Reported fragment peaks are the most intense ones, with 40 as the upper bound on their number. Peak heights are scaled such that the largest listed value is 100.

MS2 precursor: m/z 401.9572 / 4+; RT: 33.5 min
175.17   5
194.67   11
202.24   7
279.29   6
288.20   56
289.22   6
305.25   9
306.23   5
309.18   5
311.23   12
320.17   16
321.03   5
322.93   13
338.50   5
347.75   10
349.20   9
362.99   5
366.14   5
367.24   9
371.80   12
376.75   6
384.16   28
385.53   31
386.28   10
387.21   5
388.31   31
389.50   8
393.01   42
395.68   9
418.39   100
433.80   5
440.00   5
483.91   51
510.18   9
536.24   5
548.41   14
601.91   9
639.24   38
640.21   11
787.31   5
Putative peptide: NHEEEMK[+304.2071]DLR (confidence 99%)
Mods: a TMTpro tag on K7
Calculated mass: 1603.7949 Da
Explained intensity: 61%
Bond coverage: 6 of 9
Protein's organism: Homo sapiens
Order not fixed by the main ion series: N1-E4
Annotated peaks: y4²⁺ 418.39, y2 288.20, y5²⁺ 483.91, b5 639.24, b6²⁺ 385.53, b5²⁺ 320.17, y6²⁺ 548.41, y5³⁺ 322.93, b5-H2O²⁺ 311.23, b5+i 640.21, b7²⁺ 601.91, b4 510.18, y3²⁺ 202.24, b6-H2O²⁺ 376.75, y1 175.17, y6³⁺ 366.14

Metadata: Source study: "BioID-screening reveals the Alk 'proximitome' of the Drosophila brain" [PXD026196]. Sampled organism(s): Drosophila melanogaster. The study maps proteins in proximity to the receptor tyrosine kinase Alk in the Drosophila larval brain by in vivo proximity labelling with BirA*, TurboID and miniTurbo fused to endogenous Alk via CRISPR/Cas9 knock-in. Biotinylated proteins were enriched on streptavidin and quantified by multiplexed TMTpro LC-MS/MS against control brains. Sample conditions: material: larval brain; extract: streptavidin pull-down of biotinylated proteins. The protein sample was treated with trypsin for digestion. Data were collected with CID fragmentation on Orbitrap Fusion Lumos. Fragment masses are of low resolution, good to about 0.5 m/z.